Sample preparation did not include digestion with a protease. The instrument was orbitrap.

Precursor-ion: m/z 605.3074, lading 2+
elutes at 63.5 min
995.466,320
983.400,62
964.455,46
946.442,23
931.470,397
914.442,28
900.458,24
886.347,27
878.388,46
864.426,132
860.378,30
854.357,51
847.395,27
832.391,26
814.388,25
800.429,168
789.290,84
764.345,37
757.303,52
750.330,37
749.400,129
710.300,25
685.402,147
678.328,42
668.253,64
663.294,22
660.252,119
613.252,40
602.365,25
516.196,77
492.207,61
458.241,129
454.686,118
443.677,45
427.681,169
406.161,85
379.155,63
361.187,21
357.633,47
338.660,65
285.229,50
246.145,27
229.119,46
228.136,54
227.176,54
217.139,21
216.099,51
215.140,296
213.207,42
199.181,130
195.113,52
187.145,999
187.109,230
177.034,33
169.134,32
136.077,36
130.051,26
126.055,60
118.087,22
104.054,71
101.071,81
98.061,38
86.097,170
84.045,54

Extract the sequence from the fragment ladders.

Precursor m/z = 605.3074, charge = 2+, neutral mass = 1208.600 Da.

The y ladder begins at 19.018 (water plus a proton) and is read from the C-terminus:
y1 118.087: +99.069 = V
y2 246.145: +128.058 = Q
y? 602.365: +356.220 = a gap, left open
y? 749.400: +147.035 = M(+15.99)
y? 864.426: +115.026 = D
y? 995.466: +131.040 = M
Remaining mass between the last y ion and MH+: 214.14 = a gap that fits L/I + T (order open)

Take a proton (1.007) as the start and read the b series from the N-terminus:
b2 215.140: +214.133 = a gap that fits L/I + T (order open)
b? 764.345: +549.205 = a gap, left open
b? 964.455: +200.110 = a gap that fits L/I + S, or T + V (order open)
Remainder from the last b ion to MH+ minus water: 227.14 = a gap that fits A + R, or L/I + N, or Q + V (order open)

Given the precursor mass, the b ion at 764.345 and the y ion at 602.365 break bonds that are 156.10 apart: R

The steps fix <gap 214.133>MDM[+15.9949]R<gap 200.110>QV, where a mass stands for residues that they leave open.

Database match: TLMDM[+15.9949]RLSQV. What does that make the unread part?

The gap of 214.133 is TL, calculated 214.132.
The gap of 200.110 is LS, calculated 200.116.
The peptide's calculated mass is 1208.589 Da.

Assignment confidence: strong, 90%
Fragment annotation:
118.09 y1
246.15 y2
602.37 y5
749.40 y6
864.43 y7
995.47 y8
215.14 b2
764.35 b6
964.46 b8
228.14 y2-H2O
229.12 y2-NH3
685.40 y6-CH4SO
800.43 y7-CH4SO
847.40 y7-NH3
931.47 y8-CH4SO
900.46 b8-CH4SO
946.44 b8-H2O
187.15 a2
216.10 SQ internal
84.05 immonium Q-NH3
86.10 immonium L/I
101.07 immonium Q
104.05 immonium M